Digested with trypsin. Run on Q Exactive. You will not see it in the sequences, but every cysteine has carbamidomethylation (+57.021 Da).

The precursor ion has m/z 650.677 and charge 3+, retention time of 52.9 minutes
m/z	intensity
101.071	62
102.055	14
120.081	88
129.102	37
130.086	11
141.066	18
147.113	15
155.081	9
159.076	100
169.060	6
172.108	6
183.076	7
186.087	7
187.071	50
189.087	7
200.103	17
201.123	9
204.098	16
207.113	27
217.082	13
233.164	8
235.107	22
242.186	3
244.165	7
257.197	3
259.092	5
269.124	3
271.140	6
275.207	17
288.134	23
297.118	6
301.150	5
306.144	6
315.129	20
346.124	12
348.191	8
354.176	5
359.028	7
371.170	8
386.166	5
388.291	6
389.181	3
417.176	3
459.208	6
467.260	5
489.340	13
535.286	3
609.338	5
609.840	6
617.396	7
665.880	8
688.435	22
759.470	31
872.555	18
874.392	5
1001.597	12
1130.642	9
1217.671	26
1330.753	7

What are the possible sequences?
DAQASFLSEELAAQTIKK - near certain

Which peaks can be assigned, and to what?
147.113 = y1 +K, 275.207 = y2 +K, 388.291 = y3 +I, 489.340 = y4 +T, 617.396 = y5 +Q, 688.435 = y6 +A, 759.470 = y7 +A, 872.555 = y8 +L, 1001.597 = y9 +E, 1130.642 = y10 +E, 1217.671 = y11 +S, 609.338 = y11(2+), 1330.753 = y12 +L, 665.880 = y12(2+), 187.071 = b2 +DA, 315.129 = b3 +Q, 386.166 = b4 +A, 129.102 = y1-H2O, 130.086 = y1-NH3, 257.197 = y2-H2O, 169.060 = b2-H2O, 297.118 = b3-H2O, 159.076 = a2, 172.108 = internal AQ-CO, 189.087 = internal SE-CO, 200.103 = internal AQ, 201.123 = internal LS, 207.113 = internal SF-CO, 217.082 = internal SE, 235.107 = internal SF, 242.186 = internal IK, 259.092 = internal EE, 271.140 = internal AQA, 288.134 = internal ASF-H2O, 301.150 = internal AQT, 306.144 = internal ASF, 346.124 = internal SEE, 348.191 = internal SFL, 459.208 = internal LSEE, 101.071 = immonium Q, 102.055 = immonium E, 120.081 = immonium F, 609.840 = y11(2+)+i

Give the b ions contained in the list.
b2, b3 and b4.

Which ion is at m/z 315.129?
The signal at m/z 315.129 corresponds to b3, namely the first 3 residues (DAQ), charge 1+.

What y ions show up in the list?
y1, y2, y3, y4, y5, y6, y7, y8, y9, y10, y11 and y12.

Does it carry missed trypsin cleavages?
Missed sites: 1, after K17.